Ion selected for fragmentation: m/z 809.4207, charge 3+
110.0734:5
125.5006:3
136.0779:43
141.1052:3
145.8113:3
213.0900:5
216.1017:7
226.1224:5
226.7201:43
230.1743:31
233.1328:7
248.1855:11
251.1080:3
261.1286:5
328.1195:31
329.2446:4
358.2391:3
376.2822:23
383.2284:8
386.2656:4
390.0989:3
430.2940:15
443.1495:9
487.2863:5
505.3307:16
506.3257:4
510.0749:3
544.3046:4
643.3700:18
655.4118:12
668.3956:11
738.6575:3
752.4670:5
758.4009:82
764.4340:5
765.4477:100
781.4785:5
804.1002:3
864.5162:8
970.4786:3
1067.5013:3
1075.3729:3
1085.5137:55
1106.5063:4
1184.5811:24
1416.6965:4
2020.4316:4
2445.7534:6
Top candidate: [+229.1629]-QEGVDPDDVYSQVPYEK[+229.1629] 0.99
PTMs: a TMT 6/10/11-plex tag on the N-terminus and a TMT 6/10/11-plex tag on K17 | Chemical formula: C102[13C]8H166N22[15N]2O37 | Calculated mass: 2425.2055 Da | Mass error: +14.3 ppm | Share of listed intensity explained: 77% | Neutral mass: 2425.240 Da
Annotation: 765.45 is y4; 758.40 is b5; 1085.51 is b8; 136.08 is immonium Y; 328.12 is DPD internal; 230.17 is whole tag; 1184.58 is b9; 376.28 is y1; 643.37 is b4; 505.33 is y2; 668.40 is y3; 443.15 is DPDD internal; 864.52 is y5; 383.23 is y4²⁺; 216.10 is SQ internal; 233.13 is PY-CO internal; 261.13 is PY internal; 487.29 is b2; 213.09 is DP internal; 544.30 is b3; 1416.70 is b11-H2O; 506.33 is y2+i; 970.48 is b7; 358.24 is b1; 1067.50 is b8-H2O; 251.11 is YS internal

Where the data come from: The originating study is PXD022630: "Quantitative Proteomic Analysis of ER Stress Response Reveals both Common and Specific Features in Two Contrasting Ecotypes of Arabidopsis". Species sampled: Arabidopsis thaliana. Cleavage enzyme: trypsin. Setup: Q Exactive, HCD.